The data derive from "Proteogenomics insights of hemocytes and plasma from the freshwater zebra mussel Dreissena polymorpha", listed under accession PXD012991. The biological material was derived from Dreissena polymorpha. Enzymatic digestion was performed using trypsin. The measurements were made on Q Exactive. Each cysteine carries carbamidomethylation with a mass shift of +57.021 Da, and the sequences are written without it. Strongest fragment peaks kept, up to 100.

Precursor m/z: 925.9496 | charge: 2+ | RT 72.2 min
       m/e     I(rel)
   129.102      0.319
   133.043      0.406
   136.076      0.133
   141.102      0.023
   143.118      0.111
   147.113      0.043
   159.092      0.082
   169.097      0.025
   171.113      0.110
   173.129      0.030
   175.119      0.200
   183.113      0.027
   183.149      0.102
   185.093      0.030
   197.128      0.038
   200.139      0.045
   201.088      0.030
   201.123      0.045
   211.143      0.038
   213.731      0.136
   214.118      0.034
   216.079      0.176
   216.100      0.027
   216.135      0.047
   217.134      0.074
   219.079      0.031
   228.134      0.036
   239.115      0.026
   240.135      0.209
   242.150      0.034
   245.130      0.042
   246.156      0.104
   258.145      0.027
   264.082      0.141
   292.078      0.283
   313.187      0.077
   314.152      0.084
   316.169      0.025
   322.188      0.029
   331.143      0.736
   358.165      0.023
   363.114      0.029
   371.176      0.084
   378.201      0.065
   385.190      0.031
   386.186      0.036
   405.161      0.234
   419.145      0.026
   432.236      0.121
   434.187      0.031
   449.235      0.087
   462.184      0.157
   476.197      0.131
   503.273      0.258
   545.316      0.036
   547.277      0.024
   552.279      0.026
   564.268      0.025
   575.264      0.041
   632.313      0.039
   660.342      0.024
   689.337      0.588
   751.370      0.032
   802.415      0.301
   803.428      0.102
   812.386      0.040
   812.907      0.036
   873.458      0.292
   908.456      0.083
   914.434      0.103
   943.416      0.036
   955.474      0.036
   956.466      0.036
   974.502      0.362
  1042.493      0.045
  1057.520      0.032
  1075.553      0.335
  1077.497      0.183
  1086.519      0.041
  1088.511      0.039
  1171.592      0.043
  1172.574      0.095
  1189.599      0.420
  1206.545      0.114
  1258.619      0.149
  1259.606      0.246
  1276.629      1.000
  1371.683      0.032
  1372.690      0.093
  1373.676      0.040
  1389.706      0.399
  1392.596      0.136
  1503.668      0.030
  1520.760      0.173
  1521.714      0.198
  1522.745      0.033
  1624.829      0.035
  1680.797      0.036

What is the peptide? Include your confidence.
AVCMLSNTTAIGEAWAR
Match confidence: near certain, 99%
Other contenders: -

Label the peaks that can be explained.
1276.629 = y12, 331.143 = b3, 689.337 = y6, 1189.599 = y11, 133.043 = Imm-C(cam), 1389.706 = y13, 974.502 = y9, 1075.553 = y10, 802.415 = y7, 873.458 = y8, 292.078 = CM internal, 503.273 = y4, 1259.606 = y12-NH3, 405.161 = CML internal, 175.119 = y1, 1520.760 = y14, 462.184 = b4, 1258.619 = y12-H2O, 264.082 = CM-CO internal, 432.236 = y3, 143.118 = a2, 171.113 = b2, 246.156 = y2, 1172.574 = y11-NH3, 1372.690 = y13-NH3, 159.092 = Imm-W, 201.123 = LS internal, 1171.592 = y11-H2O, 245.130 = ML internal, 575.264 = b5, 632.313 = y5, 1680.797 = y15, 242.150 = AIG internal, 434.187 = a4, 173.129 = LS-CO internal, 201.088 = EA internal, 183.113 = LS-H2O internal, 216.100 = NT internal, 547.277 = a5